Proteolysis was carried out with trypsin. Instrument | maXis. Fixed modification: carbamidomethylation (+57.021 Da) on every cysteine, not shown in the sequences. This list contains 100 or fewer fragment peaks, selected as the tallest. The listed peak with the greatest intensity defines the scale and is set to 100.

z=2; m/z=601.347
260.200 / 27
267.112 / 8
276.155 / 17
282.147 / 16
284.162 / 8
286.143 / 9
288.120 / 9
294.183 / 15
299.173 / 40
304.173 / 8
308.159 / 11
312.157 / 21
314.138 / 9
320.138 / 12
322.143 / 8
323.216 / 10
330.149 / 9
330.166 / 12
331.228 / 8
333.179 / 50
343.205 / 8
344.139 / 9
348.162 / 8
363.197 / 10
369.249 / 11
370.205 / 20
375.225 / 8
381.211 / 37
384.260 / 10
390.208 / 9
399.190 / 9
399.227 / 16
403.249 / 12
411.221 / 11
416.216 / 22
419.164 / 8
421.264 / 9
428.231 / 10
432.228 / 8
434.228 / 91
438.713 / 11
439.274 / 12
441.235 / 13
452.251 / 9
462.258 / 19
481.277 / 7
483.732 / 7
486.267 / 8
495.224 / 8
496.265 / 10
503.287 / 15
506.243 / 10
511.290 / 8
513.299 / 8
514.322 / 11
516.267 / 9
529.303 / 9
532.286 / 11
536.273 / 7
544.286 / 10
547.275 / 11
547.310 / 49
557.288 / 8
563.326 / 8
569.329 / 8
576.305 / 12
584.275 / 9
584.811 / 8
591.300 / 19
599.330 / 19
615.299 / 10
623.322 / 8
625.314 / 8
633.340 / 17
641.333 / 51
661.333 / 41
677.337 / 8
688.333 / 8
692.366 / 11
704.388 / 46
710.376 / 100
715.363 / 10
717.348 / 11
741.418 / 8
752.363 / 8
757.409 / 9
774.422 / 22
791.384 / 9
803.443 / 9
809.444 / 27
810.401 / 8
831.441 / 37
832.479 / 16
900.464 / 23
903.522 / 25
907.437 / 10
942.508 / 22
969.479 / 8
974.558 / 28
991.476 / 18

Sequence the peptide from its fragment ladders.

At charge 2+, a precursor m/z of 601.347 gives a neutral mass of 1200.679 Da.

y ladder from the C-terminus, baseline water + proton = 19.018:
y2 260.200: +241.182 = a gap (could be K + L/I, in either order)
y3 375.225: +115.025 = D
y4 462.258: +87.033 = S
y5 591.300: +129.042 = E
y6 704.388: +113.088 = L/I
y7 832.479: +128.091 = K
y8 903.522: +71.043 = A
y9 974.558: +71.036 = A
From the last y ion to the whole peptide (MH+): 227.13 = a gap (could be A + R, or L/I + N, or Q + V, in either order)

b-ion series, N-terminus onward, starting at 1.007 (a proton):
b(n) 299.173: +298.166 = unidentified residues
b(n) 370.205: +71.032 = A

Putting the steps together: [227.13]AAKLESD[241.182]. This is not a full sequence. L = Leu or Ile.

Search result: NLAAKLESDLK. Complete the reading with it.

227.13 Da is NL, whose residues add up to 227.127.
241.182 Da is LK, whose residues add up to 241.179.
The peptide's calculated mass is 1200.671 Da.

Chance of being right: 0.99
Fragment matches:
mz,ion
260.200,y2
375.225,y3
462.258,y4
591.300,y5
704.388,y6
832.479,y7
903.522,y8
974.558,y9
299.173,b3
370.205,b4
282.147,b3-NH3
481.277,b5-NH3